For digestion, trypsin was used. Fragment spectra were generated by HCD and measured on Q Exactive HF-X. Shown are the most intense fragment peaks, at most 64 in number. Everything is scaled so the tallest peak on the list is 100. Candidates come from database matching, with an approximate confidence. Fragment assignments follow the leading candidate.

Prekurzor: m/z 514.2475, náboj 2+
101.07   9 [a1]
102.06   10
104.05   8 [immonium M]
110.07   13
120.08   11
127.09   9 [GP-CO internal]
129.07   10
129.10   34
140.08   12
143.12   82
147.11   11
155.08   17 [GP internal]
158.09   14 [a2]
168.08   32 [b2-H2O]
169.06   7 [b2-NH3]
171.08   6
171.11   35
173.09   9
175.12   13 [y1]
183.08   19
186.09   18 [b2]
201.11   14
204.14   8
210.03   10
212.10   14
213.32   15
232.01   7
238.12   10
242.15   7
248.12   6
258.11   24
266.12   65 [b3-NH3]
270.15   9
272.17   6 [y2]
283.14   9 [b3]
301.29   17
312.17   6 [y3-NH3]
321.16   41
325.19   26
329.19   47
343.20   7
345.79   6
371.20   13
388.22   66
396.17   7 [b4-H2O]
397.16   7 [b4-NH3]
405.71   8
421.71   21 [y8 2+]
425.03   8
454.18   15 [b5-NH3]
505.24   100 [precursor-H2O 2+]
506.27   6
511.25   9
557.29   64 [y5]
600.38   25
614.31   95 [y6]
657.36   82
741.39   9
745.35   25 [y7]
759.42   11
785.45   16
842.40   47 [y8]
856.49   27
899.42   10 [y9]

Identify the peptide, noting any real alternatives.
1. QGPMGPMGPR [99%]

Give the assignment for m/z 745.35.
At m/z 745.35 the ion is y7, which denotes the last 7 residues (MGPMGPR), charge 1+.

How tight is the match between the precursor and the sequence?
The mass error is +6.4 ppm, as the calculated m/z is 514.2442.

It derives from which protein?
Collagen alpha-1(II) chain (COL2A1, P02458), residues 200 to 209.